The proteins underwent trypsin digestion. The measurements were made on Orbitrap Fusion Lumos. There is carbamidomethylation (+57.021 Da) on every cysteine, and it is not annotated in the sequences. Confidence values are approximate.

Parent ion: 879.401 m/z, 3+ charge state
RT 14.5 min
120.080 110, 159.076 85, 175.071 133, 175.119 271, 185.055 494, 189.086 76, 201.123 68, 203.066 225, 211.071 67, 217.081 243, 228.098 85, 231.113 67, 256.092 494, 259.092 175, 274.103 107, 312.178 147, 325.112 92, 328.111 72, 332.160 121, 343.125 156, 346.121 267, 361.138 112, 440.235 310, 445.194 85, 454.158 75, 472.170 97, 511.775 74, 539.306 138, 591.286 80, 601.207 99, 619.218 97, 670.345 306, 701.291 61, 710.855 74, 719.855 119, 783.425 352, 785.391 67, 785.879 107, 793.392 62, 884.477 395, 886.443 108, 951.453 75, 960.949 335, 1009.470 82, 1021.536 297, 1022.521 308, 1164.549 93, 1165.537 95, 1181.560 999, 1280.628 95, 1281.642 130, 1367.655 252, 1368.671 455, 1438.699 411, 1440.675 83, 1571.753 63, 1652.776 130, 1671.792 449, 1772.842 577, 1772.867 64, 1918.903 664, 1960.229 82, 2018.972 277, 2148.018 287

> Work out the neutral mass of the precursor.
M = (m/z − 1.00728) × 3 = 2635.181 Da.

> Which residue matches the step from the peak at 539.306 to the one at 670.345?
The two peaks differ by 131.039; this matches methionine (M), residue mass 131.040.

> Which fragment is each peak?
120.080 is F immonium | 159.076 is int SA | 175.071 is a2 | 175.119 is y1 | 185.055 is b2-H2O | 189.086 is int SE-CO | 203.066 is b2 | 217.081 is int SE | 256.092 is b3-H2O | 259.092 is int EE | 274.103 is b3 | 312.178 is y2 | 328.111 is int SEE-H2O | 343.125 is b4-H2O | 346.121 is int SEE | 361.138 is b4 | 440.235 is y3 | 445.194 is int SEEV | 472.170 is b5-H2O | 539.306 is y4 | 591.286 is y9(2+) | 601.207 is b6-H2O | 619.218 is b6 | 670.345 is y5 | 710.855 is y12-H2O(2+) | 719.855 is y12(2+) | 783.425 is y6 | 884.477 is y7 | 951.453 is y16-NH3(2+) | 1021.536 is y8 | 1164.549 is y9-NH3 | 1181.560 is y9 | 1280.628 is y10 | 1367.655 is y11 | 1438.699 is y12 | 1652.776 is y14-H2O | 1918.903 is y16

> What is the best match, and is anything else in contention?
DSASEEVFTTMASVCHTLMVQHR (99%)

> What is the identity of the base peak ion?
That's y9 at m/z 1181.560, in other words the last 9 residues (CHTLMVQHR), charge 1+.

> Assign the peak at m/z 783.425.
For m/z 783.425, the assignment is y6: the last 6 residues (LMVQHR), charge 1+.

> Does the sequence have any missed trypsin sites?
No site was missed.